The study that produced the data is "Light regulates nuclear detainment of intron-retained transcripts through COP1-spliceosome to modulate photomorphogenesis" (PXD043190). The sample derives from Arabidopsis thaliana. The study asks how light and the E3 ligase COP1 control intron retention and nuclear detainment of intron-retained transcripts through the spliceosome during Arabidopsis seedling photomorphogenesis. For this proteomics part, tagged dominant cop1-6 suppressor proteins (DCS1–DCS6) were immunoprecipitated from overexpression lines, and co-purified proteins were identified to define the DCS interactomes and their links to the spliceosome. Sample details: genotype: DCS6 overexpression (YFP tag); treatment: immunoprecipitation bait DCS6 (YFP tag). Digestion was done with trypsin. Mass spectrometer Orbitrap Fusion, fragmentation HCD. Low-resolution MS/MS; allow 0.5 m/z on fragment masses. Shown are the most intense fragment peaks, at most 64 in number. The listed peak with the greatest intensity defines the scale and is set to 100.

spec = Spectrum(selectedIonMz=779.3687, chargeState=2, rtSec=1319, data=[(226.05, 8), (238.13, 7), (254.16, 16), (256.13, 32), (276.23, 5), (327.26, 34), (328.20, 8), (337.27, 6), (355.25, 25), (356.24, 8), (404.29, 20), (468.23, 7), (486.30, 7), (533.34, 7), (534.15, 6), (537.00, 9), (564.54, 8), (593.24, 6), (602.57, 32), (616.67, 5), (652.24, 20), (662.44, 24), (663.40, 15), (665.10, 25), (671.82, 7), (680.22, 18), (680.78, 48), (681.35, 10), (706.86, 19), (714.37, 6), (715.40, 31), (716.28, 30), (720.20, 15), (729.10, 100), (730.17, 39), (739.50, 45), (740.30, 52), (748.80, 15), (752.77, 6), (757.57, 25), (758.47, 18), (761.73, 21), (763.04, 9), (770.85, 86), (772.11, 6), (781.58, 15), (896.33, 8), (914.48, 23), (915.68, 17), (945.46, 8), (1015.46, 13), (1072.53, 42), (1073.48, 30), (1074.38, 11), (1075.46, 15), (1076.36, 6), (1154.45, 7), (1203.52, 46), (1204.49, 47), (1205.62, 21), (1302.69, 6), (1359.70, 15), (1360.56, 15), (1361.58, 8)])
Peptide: TPGVMGTHDEETRK
Assignment confidence: 0.99
Chemical formula: C63H104N20O24S
Precursor error: -1.6 ppm
Intensity explained: 52%
Cleavages seen: 10 of 13
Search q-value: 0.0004
Stretches of unproven order: H8-D9, T12-K14
Labelled peaks:
238.13 b3-H2O
256.13 b3
327.26 a4
337.27 b4-H2O
355.25 b4
356.24 b4 iso1
404.29 y3
468.23 b5-H2O
486.30 b5
533.34 y4
537.00 y9^2+
602.57 y10^2+
662.44 y5
680.78 y12^2+
729.10 y13^2+
770.85 precursor-H2O^2+
896.33 b9
914.48 y7
915.68 y7 iso1
1015.46 y8
1072.53 y9
1073.48 y9 iso1
1154.45 b11
1203.52 y10
1302.69 y11
1359.70 y12
1360.56 y12 iso1